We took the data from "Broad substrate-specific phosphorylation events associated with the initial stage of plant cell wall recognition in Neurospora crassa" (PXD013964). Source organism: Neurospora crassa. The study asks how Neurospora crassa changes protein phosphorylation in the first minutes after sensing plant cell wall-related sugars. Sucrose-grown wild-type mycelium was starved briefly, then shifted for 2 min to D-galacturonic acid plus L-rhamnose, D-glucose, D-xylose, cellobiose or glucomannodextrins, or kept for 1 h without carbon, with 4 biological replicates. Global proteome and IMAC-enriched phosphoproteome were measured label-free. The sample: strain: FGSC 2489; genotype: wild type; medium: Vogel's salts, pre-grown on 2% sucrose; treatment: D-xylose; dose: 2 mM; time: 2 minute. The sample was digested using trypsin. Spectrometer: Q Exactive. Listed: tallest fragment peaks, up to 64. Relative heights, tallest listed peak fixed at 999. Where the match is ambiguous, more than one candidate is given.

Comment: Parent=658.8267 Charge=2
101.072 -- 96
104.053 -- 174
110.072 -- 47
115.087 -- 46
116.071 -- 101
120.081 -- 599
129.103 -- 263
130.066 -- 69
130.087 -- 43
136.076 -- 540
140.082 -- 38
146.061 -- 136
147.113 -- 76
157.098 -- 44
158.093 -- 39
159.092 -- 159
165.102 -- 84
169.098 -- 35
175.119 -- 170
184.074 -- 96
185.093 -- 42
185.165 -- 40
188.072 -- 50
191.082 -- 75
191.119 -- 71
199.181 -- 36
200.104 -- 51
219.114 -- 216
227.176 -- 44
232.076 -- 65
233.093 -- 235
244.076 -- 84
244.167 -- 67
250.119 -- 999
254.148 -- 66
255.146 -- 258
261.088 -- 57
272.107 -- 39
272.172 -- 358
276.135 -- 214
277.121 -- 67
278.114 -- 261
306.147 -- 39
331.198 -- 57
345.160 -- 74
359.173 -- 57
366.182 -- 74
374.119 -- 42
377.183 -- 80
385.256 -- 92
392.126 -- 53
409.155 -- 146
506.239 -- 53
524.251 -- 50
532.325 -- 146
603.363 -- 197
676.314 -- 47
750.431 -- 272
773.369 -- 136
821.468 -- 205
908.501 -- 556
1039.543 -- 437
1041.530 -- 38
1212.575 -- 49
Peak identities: 175.119 is y1, 272.172 is y2, 385.256 is y3, 532.325 is y4, 603.363 is y5, 750.431 is y6, 821.468 is y7, 908.501 is y8, 1039.543 is y9, 278.114 is b2, 409.155 is b3, 158.093 is y1-17, 255.146 is y2-17, 261.088 is b2-17, 392.126 is b3-17, 250.119 is a2, 191.119 is internal AF-28, 219.114 is internal AF, 306.147 is internal SAF, 366.182 is internal FAF, 377.183 is internal SAFA, 104.053 is imm M, 120.081 is imm F, 136.076 is imm Y
Proposed sequence: NYMSAFAFIPR
Chance of being right: 99%
Modified residues: none; Formula: C62H89N15O15S; Explained intensity: 66%; Bond coverage: 9 of 10; Protein match: Small ribosomal subunit protein uS4m (NAM9, Q7SA90); Position in protein: 397-407; Species: Neurospora crassa